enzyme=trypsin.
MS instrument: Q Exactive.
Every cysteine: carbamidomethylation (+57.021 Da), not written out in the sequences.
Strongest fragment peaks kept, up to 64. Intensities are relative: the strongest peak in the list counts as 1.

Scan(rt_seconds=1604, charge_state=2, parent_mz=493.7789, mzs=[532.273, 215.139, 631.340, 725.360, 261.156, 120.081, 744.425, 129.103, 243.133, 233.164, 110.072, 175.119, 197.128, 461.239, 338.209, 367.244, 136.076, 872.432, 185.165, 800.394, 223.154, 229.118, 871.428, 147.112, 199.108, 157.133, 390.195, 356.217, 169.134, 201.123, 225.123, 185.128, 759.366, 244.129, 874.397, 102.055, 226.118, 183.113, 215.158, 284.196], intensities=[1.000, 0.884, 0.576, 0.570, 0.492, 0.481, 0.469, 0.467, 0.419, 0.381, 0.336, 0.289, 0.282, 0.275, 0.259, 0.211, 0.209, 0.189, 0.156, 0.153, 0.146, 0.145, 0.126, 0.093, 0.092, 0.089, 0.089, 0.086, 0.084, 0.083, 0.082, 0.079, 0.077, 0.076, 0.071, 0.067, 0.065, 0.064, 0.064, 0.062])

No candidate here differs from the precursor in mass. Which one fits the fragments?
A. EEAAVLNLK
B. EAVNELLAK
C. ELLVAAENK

C
Matched b and y ions per candidate: 1 for A, 1 for B and 9 for C.

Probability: 0.99
Interpreted peaks: 102.055 a1, 129.103 y1-H2O, 147.112 y1, 215.139 a2, 225.123 b2-H2O, 243.133 b2, 244.129 y2-NH3, 261.156 y2, 284.196 internal-LVA, 338.209 b3-H2O, 356.217 b3, 390.195 y3, 461.239 y4, 532.273 y5, 631.340 y6, 744.425 y7